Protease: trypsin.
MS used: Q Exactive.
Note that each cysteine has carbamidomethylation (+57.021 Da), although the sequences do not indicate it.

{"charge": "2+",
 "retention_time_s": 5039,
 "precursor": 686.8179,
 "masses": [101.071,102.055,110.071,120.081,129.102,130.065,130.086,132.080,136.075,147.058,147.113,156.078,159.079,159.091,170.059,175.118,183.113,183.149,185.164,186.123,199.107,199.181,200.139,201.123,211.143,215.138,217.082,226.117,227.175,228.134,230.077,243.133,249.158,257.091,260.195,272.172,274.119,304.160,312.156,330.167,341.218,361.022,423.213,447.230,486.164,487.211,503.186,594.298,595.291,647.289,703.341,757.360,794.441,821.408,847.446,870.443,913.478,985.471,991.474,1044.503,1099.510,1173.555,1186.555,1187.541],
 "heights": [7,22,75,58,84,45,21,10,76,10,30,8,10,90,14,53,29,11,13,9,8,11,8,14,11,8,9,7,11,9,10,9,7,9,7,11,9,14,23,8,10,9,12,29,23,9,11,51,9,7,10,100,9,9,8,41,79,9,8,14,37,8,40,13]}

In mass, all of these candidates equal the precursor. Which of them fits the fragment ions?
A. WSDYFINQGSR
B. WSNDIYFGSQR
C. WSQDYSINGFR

(B)
Matches among the b and y ions: 5 for A, 10 for B and 4 for C.

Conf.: almost certain
Annotated peaks:
101.071	imm Q
120.081	imm F
136.075	imm Y
159.091	imm W
175.118	y1
230.077	int(ND)
274.119	b2
447.230	y4
486.164	b4-NH3
503.186	b4
594.298	y5
757.360	y6
870.443	y7
985.471	y8
1099.510	y9
1186.555	y10